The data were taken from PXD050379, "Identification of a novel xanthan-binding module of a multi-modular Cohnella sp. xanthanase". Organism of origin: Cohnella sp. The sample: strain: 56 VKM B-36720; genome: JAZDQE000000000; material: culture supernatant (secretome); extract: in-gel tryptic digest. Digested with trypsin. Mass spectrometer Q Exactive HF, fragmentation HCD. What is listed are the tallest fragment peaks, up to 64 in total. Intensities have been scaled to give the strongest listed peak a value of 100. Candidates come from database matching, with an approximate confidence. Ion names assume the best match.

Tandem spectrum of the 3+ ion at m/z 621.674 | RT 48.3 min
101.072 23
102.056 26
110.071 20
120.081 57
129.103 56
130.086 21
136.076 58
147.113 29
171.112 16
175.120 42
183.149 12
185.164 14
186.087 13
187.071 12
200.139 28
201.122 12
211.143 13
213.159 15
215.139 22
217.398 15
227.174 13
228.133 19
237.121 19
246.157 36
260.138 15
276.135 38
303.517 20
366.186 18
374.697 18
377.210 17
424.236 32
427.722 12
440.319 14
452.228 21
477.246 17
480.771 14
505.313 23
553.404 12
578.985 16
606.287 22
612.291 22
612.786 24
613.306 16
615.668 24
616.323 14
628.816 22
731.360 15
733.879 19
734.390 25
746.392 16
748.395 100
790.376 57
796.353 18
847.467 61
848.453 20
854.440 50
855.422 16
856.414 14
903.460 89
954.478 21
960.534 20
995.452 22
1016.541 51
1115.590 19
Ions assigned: y1 +R 175.12, y3 +TT 377.21, y4 +K 505.31, y6 +QD 748.40, y6²⁺ 374.70, y7 +V 847.47, y7²⁺ 424.24, y8 +L 960.53, y8²⁺ 480.77, b6 790.38, b7 +L 903.46, b7²⁺ 452.23, b8 +L 1016.54, b9 +V 1115.59, y6-NH3 731.36, y6-NH3²⁺ 366.19, a1 102.06, p-H2O³⁺ 615.67, int(LV-CO) 185.16, int(VQ-CO) 200.14, int(LV) 213.16, int(LL) 227.17, int(VQ) 228.13, imm Q 101.07, imm F 120.08
Proposed peptide: EREVFELLVQDKTTR (99%)
PTMs: none
Calculated monoisotopic mass: 1861.9898 Da
Matched intensity: 49%
Cleavages seen: 7 of 14
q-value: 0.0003
Neutral mass: 1862.000 Da